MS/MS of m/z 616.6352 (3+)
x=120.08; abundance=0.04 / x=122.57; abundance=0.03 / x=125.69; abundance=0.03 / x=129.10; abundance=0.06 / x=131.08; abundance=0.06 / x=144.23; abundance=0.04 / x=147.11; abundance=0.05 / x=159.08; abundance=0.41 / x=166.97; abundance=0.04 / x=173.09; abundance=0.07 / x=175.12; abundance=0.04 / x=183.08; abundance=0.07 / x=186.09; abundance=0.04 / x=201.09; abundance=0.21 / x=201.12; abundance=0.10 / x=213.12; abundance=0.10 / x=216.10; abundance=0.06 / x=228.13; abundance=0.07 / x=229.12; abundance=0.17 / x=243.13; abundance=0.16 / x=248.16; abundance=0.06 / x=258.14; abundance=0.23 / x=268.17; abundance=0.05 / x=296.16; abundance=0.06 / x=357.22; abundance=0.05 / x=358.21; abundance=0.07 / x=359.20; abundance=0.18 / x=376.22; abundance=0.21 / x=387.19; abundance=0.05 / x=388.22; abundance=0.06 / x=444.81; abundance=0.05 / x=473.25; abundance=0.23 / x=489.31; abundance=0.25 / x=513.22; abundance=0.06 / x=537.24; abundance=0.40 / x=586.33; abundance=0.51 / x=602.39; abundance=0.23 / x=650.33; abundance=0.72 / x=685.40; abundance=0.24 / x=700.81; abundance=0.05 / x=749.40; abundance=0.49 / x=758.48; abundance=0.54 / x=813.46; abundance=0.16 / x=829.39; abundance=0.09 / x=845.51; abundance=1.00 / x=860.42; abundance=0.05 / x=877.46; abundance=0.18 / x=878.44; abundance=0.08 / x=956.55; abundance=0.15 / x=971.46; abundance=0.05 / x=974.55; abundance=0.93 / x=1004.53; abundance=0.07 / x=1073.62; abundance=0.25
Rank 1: EALEGANTNAQVLNTM[+15.9949]R (confidence 90%)
Modified residues: oxidation on M16
Molecular formula: C74H126N24O29S
Calculated mass: 1846.8843 Da
Matched intensity: 36%
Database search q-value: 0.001
Neutral mass: 1846.884 Da
Order taken from the database: E1-A2, L3-A10, N14-M16
Annotated peaks:
a2+	173.09
y1+	175.12
b2-H2O+	183.08
b2+	201.09
b3-H2O+	296.16
y4-CH4SO+	473.25
y4+	537.24
y5-CH4SO+	586.33
y5+	650.33
y6-CH4SO+	685.40
y6+	749.40
y7-CH4SO+	813.46
y7-NH3+	860.42
y7+	877.46
b10+	971.46

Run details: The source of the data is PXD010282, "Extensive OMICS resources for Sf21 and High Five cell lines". The study's record names Spodoptera frugiperda and Trichoplusia ni. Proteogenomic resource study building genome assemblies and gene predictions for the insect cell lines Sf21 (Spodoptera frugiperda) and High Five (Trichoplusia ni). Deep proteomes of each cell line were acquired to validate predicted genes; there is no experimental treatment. Sample conditions: strain: High Five; material: cells; extract: tryptic peptides, high pH reversed-phase prefractionated; method: MaxQuant Andromeda peak list, HCD FTMS. The proteins underwent trypsin digestion. The peak lists were processed by MaxQuant, which moves fragments of known charge to their 1+ m/z.